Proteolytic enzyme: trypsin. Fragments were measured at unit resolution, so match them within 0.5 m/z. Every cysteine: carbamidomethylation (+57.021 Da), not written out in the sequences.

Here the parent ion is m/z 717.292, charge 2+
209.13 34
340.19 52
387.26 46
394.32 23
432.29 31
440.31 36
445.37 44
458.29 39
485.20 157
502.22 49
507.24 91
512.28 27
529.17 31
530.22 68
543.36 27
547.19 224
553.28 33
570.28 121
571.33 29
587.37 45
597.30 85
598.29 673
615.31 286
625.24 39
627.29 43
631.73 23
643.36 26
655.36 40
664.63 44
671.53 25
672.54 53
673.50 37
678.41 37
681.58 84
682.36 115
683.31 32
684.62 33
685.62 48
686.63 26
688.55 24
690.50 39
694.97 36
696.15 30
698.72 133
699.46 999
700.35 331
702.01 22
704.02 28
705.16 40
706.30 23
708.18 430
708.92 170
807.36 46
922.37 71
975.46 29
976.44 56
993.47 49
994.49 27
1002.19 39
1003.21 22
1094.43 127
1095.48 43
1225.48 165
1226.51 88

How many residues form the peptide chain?
Number of residues: 12.

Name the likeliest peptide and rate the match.
AHMTADEMDEQR
ID confidence: 0.99

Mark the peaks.
209.13,b2
340.19,b3
432.29,y3
512.28,b5
529.17,y4-H2O
530.22,y4-NH3
547.19,y4
627.29,b6
678.41,y5
708.18,precursor-H2O(2+)
807.36,y6
922.37,y7
975.46,y8-H2O
976.44,y8-NH3
993.47,y8
994.49,y8 M+1
1094.43,y9
1095.48,y9 M+1
1225.48,y10
1226.51,y10 M+1

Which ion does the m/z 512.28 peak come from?
What appears at m/z 512.28 is b5, namely the first 5 residues (AHMTA), charge 1+.

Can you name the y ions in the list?
y3, y4, y5, y6, y7, y8, y9 and y10.

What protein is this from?
Ras GTPase-activating-like protein IQGAP1 (A0A8W8HRH0), residues 20 to 31 (other genes whose proteins hold it: 2).